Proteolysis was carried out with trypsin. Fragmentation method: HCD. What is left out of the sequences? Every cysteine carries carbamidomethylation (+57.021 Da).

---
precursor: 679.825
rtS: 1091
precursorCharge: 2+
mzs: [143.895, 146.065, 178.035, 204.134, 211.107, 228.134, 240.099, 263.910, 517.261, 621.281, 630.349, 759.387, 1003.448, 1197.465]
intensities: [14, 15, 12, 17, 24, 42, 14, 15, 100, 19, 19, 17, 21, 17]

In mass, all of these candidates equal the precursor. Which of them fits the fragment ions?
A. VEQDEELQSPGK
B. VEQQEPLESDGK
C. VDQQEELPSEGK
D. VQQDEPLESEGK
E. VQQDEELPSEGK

VQQDEELPSEGK, option E.

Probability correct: 99%
Identified fragments: [(204.134, "y2"), (517.261, "y5"), (630.349, "y6"), (759.387, "y7"), (1003.448, "y9"), (228.134, "b2"), (621.281, "y11-18^2"), (211.107, "b2-17")]